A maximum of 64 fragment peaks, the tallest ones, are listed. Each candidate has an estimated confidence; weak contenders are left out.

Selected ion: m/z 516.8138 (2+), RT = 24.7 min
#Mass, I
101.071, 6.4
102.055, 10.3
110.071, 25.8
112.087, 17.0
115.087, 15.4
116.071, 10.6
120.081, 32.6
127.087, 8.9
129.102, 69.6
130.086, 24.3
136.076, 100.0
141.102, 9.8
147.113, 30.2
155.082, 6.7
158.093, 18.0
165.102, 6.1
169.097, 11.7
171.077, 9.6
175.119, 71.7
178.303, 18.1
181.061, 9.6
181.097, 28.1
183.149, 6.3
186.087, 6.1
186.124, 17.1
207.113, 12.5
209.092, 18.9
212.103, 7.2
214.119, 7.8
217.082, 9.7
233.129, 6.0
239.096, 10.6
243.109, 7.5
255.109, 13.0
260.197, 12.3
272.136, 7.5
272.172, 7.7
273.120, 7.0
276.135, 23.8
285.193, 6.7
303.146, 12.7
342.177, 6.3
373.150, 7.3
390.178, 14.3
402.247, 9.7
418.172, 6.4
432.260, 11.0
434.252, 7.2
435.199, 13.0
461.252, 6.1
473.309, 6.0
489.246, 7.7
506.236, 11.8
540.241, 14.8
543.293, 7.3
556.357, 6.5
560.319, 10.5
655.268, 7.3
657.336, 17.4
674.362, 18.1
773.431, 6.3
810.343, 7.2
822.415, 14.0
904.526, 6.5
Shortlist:
#1 KGVFQNVLK | 99%
Modified residues: none; Chemical formula: C48H81N13O12; Monoisotopic mass: 1031.6128 Da; Protein match: Serine proteinase-like protein (O3P69_010878, D6N3A2); Species: Scylla paramamosain; Measured neutral mass: 1031.613 Da; Order taken from the database: none
Labelled peaks: 147.113 (y1) | 260.197 (y2) | 473.309 (y4) | 904.526 (y8) | 186.124 (b2) | 285.193 (b3) | 432.260 (b4) | 560.319 (b5) | 674.362 (b6) | 773.431 (b7) | 129.102 (y1-H2O) | 130.086 (y1-NH3) | 169.097 (b2-NH3) | 543.293 (b5-NH3) | 657.336 (b6-NH3) | 342.177 (QNV internal) | 390.178 (FQN internal) | 489.246 (VFQN internal) | 101.071 (immonium Q) | 120.081 (immonium F)

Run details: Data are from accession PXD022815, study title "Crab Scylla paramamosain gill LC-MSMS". The material is from Scylla paramamosain. The enzyme used for digestion was trypsin. The peptide ions were fragmented by HCD; the mass spectrometer was Orbitrap Fusion Lumos.